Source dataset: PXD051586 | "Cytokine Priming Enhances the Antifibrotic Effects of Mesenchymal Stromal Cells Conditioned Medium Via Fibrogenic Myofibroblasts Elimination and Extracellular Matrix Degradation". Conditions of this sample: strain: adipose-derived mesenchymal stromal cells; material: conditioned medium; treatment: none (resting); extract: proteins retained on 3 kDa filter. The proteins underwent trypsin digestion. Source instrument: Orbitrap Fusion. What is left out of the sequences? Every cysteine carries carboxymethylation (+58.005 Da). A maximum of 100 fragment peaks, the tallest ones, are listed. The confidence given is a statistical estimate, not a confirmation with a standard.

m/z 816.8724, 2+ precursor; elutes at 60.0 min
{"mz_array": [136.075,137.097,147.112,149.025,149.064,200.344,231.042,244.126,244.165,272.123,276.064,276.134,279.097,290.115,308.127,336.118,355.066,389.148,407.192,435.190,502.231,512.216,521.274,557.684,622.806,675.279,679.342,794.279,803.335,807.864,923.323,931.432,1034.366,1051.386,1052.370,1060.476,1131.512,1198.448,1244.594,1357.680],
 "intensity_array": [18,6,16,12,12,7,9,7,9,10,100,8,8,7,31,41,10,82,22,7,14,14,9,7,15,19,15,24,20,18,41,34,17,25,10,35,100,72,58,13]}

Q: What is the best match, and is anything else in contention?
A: CNLLAEKQYGFCK - 99%

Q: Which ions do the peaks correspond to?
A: 147.112 y1 | 308.127 y2 | 512.216 y4 | 675.279 y5 | 803.335 y6 | 931.432 y7 | 1060.476 y8 | 1131.512 y9 | 1244.594 y10 | 622.806 y10^2 | 1357.680 y11 | 679.342 y11^2 | 276.064 b2 | 389.148 b3 | 502.231 b4 | 290.115 y2-18 | 407.192 b7-17^2 | 807.864 parent-18^2 | 136.075 imm(Y)

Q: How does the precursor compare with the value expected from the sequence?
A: Calculated m/z: 816.8735; error: -1.3 ppm.